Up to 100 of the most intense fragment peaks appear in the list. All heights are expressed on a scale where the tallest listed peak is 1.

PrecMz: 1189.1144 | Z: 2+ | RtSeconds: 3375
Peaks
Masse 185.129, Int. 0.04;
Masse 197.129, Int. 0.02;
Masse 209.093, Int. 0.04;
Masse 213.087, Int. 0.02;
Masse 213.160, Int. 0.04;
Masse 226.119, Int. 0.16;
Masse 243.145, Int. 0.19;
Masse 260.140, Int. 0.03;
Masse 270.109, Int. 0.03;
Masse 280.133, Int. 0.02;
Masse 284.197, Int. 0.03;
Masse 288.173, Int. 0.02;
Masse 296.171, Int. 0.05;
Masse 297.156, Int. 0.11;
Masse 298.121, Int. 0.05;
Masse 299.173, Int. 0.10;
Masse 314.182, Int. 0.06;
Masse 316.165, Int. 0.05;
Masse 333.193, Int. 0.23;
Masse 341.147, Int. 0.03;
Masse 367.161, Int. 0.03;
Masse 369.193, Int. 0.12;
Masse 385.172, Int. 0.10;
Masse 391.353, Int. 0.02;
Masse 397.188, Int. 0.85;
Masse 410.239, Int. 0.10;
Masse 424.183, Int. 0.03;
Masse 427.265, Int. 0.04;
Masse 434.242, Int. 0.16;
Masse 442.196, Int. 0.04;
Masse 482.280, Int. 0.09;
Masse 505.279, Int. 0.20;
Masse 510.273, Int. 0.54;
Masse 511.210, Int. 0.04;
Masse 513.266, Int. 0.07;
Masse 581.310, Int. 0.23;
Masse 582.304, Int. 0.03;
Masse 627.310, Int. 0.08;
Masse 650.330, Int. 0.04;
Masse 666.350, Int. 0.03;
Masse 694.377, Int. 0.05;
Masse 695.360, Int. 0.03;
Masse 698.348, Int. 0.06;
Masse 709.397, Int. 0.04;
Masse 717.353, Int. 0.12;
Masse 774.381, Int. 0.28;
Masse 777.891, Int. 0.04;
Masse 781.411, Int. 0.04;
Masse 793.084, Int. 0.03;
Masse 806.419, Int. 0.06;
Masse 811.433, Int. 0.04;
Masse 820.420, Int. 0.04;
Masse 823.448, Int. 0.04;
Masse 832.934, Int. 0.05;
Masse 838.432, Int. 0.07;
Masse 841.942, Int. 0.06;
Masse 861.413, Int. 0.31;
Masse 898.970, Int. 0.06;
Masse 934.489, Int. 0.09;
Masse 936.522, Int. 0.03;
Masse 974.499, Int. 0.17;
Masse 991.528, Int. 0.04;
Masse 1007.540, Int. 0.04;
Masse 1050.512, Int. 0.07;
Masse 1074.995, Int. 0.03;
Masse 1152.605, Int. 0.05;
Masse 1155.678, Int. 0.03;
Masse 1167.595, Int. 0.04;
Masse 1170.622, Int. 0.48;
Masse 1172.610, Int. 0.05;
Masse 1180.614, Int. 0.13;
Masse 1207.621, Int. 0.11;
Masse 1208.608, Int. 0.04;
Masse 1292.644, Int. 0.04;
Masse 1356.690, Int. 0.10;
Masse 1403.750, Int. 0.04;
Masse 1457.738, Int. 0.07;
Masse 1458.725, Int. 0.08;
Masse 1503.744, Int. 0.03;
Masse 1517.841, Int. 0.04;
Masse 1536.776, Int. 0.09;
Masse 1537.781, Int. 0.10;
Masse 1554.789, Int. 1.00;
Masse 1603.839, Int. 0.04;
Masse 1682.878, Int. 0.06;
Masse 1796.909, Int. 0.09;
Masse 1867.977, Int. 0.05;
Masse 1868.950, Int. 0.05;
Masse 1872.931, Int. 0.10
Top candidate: [Gln->pyro-Glu]-QWVLANKPTGEPVLSGPDATWK (confident, 99%)
Modifications: cyclisation to pyroglutamate on the N-terminus
Precursor error: +1.2 ppm
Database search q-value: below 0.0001
Source protein: Dehydrogenase FUB6 (FUG_LOCUS211466, A0A2H3GU77)
Order not fixed by the main ion series: Q1-W2, P12-V13, P17-D18, W21-K22
Fragment assignments: 333.19 (y2), 434.24 (y3), 505.28 (y4), 717.35 (y6), 774.38 (y7), 861.41 (y8), 974.50 (y9), 1170.62 (y11), 650.33 (y12^2), 1356.69 (y13), 1457.74 (y14), 1554.79 (y15), 777.89 (y15^2), 1682.88 (y16), 841.94 (y16^2), 1796.91 (y17), 898.97 (y17^2), 1867.98 (y18), 934.49 (y18^2), 298.12 (b2), 397.19 (b3), 510.27 (b4), 581.31 (b5), 695.36 (b6), 823.45 (b7), 1207.62 (b11), 1403.75 (b13), 1603.84 (b15), 1872.93 (b18), 316.17 (y2-NH3), 1152.61 (y11-H2O), 1536.78 (y15-H2O), 1537.78 (y15-NH3), 832.93 (y16-H2O^2), 806.42 (b7-NH3), 369.19 (a3), 482.28 (a4), 1180.61 (parent-NH3^2), 185.13 (internal-LA), 197.13 (internal-PV), 213.09 (internal-PD), 213.16 (internal-VL), 243.15 (internal-NK), 270.11 (internal-GPD), 284.20 (internal-VLA), 299.17 (internal-LAN), 314.18 (internal-ANK), 341.15 (internal-GPDA), 385.17 (internal-PTGE), 427.27 (internal-LANK)

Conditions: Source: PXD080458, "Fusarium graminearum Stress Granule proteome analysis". Biological source: Fusarium graminearum. The enzyme used for digestion was trypsin. Mass spectrometer: Q Exactive.